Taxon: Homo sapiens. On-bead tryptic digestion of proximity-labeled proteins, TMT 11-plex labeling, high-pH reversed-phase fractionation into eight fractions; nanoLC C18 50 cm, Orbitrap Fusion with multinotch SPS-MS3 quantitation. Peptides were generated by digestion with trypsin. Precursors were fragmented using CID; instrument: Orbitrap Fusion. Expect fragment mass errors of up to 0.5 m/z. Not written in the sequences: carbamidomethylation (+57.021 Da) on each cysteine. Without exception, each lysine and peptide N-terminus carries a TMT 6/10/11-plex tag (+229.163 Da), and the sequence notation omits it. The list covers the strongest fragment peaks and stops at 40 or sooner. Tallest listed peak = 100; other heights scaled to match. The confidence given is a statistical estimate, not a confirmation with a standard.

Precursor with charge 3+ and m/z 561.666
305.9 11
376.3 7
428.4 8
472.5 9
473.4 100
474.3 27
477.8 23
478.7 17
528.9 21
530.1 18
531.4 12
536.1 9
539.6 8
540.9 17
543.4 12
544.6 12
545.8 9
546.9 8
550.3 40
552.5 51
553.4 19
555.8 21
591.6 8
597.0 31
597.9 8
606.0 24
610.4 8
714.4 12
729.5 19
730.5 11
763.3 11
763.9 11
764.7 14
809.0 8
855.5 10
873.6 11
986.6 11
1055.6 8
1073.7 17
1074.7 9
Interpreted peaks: 376.3 [y1]; 473.4 [y2]; 610.4 [y3]; 305.9 [y3^2]; 477.8 [y7^2]; 543.4 [b3]; 729.5 [b5]; 873.6 [b7]; 986.6 [b8]; 1073.7 [b9]; 606.0 [b10^2]; 855.5 [b7-18]; 428.4 [b7-18^2]; 597.0 [b10-18^2]; 555.8 [parent-18^3]; 474.3 [y2 iso1]; 730.5 [b5 iso1]; 1074.7 [b9 iso1]
Ranked matches:
1) TVIADGSLSHPK 99%
Modifications: only the fixed ones
Explained intensity: 52%
Backbone bonds with an ion: 7 of 11
Measured neutral mass: 1681.976 Da